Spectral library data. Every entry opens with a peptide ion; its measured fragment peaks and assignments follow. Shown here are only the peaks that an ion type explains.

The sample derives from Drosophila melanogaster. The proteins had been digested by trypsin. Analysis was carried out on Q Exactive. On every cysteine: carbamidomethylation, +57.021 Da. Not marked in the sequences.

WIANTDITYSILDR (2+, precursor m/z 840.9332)
- 159.091;151 [imm(W)]
- 175.119;187 [y1]
- 186.088;41 [internal AN]
- 201.123;15 [internal SI]
- 272.175;999 [a2]
- 287.135;32 [internal ANT]
- 290.146;31 [y2]
- 300.170;299 [b2]
- 371.208;44 [b3]
- 402.163;26 [internal ANTD]
- 403.232;60 [y3]
- 468.224;13 [b4-NH3]
- 516.316;33 [y4]
- 569.276;14 [b5-NH3]
- 603.344;101 [y5]
- 684.301;13 [b6-NH3]
- 766.409;144 [y6]
- 867.457;452 [y7]
- 980.541;224 [y8]
- 1095.567;256 [y9]
- 1196.609;188 [y10]
- 1293.628;20 [y11-NH3]
- 1310.666;269 [y11]
- 1363.676;91 [y12-H2O]
- 1381.698;961 [y12]
Estimated confidence: confident

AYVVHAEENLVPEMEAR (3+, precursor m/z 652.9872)
- 110.071;40 [imm(H)]
- 136.075;61 [imm(Y)]
- 175.119;47 [y1]
- 207.112;31 [a2]
- 227.102;18 [internal PE]
- 235.106;21 [b2]
- 246.156;76 [y2]
- 506.235;53 [y4]
- 635.276;60 [y5]
- 641.340;25 [b6]
- 732.334;999 [y6]
- 899.425;59 [b8]
- 1013.469;278 [b9]
- 1126.536;112 [b10]
Estimated confidence: confident

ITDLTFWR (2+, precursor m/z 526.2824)
- 120.081;219 [imm(F)]
- 158.093;25 [y1-NH3]
- 175.119;183 [y1]
- 187.144;502 [a2]
- 197.128;58 [b2-H2O]
- 201.123;173 [internal DL-CO]
- 215.140;223 [b2]
- 217.082;77 [internal TD]
- 229.119;19 [internal DL]
- 312.156;128 [b3-H2O]
- 330.166;155 [b3]
- 344.173;86 [y2-NH3]
- 361.197;95 [y2]
- 491.242;35 [y3-NH3]
- 508.266;232 [y3]
- 609.315;391 [y4]
- 722.398;603 [y5]
- 837.426;999 [y6]
- 921.451;37 [y7-NH3]
- 938.474;468 [y7]
Estimated confidence: confident